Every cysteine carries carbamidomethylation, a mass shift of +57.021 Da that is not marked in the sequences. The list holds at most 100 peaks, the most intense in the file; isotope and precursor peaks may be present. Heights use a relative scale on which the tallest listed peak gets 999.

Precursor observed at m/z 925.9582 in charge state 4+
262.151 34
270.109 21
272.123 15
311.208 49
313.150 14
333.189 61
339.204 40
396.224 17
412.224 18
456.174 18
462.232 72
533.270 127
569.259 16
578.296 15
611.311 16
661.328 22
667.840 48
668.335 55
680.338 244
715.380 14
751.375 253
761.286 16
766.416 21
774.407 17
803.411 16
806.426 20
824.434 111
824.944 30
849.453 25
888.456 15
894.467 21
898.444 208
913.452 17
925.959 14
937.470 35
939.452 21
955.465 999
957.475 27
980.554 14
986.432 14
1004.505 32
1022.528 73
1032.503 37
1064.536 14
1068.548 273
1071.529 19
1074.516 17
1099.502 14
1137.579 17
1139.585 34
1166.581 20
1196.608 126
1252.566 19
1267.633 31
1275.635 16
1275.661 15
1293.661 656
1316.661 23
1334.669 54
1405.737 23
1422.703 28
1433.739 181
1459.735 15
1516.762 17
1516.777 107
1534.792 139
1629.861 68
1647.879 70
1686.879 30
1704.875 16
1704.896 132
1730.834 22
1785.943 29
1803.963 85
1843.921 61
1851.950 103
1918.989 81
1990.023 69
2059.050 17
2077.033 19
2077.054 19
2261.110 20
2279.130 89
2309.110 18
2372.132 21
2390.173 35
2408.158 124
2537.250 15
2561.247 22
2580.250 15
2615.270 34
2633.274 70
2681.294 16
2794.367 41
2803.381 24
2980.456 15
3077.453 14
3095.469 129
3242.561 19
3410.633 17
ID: GPDGELVRPTPSQVTLGVDASSDEPGAIGFAFAEASR
Probability correct: 0.99
PTMs: none | Chemical formula: C160H250N44O57 | Calculated mass: 3699.8016 Da | Share of listed intensity explained: 79% | Bonds covered: 27 of 36 | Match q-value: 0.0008 | From protein: Universal stress protein (SRIMR7_28480, A0ABY3Z7H1) | Measured neutral mass: 3699.804 Da
Labelled peaks:
y2	262.151
y3	333.189
y4	462.232
y5	533.270
y6	680.338
y7	751.375
y8	898.444
y9	955.465
y10	1068.548
y11	1139.585
y12	1196.608
y13	1293.661
y14	1422.703
b3	270.109
b5	456.174
b6	569.259
b8	824.434
b10	1022.528
b13	1334.669
b13^2	667.840
b14	1433.739
b15	1534.792
b16	1647.879
b17	1704.896
b18	1803.963
b19	1918.989
b20	1990.023
b21	2077.054
b23	2279.130
b24	2408.158
b27	2633.274
b29	2803.381
y13-H2O	1275.661
b13-H2O	1316.661
b15-H2O	1516.777
b16-H2O	1629.861
b17-H2O	1686.879
b18-H2O	1785.943
b21-H2O	2059.050
b23-H2O	2261.110
b27-H2O	2615.270
a14	1405.737
precursor^4	925.959
internal-GVD	272.123
internal-PSQ	313.150
internal-PGAI	339.204
internal-PGAIG	396.224

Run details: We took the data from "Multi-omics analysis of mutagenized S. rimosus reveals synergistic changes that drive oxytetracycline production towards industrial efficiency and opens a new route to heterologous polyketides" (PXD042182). The sample under study is from Streptomyces rimosus subsp. rimosus. Sample details: material: cells. Digestion was done with trypsin. Acquisition was done on Q Exactive HF. Charge deconvolution was applied to those fragments whose charge was readable.